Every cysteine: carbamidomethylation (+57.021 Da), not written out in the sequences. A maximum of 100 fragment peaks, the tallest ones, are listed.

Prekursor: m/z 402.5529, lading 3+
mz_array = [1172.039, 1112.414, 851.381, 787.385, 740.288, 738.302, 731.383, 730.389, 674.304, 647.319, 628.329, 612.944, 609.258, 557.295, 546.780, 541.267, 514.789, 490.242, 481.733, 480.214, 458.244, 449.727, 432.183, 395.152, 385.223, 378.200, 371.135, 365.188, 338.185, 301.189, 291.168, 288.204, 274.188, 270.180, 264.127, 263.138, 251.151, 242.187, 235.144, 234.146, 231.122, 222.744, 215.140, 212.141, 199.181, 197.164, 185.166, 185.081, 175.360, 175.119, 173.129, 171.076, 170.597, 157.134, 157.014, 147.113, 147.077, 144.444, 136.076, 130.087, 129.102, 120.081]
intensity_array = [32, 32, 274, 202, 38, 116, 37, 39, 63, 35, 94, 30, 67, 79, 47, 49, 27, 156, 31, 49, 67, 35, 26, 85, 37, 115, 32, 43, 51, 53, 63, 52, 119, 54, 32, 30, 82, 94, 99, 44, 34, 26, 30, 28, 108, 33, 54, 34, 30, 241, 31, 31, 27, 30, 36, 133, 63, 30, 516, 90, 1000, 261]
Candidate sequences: {"IIKLEEDM[Oxidation]AK": "moderate, 65%", "LIKLEEDM[Oxidation]AK": "very low, 35%"}
The sequence fits with Ile and with Leu.
Observed mass: 1204.637 Da
Fragment annotation for the leading candidate:
y1: 147.11
y3: 365.19
y4: 480.21
y5: 609.26
y6: 738.30
y7: 851.38
y8^2: 490.24
y9^2: 546.78
y1-18: 129.10
y1-17: 130.09
y3-64: 301.19
y6-64: 674.30
y7-64: 787.39
y8-64^2: 458.24
y8-17^2: 481.73
y9-64^2: 514.79
a2: 199.18

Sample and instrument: Enzymatic digestion was performed using trypsin. The mass spectrometer used for acquisition was Q Exactive HF.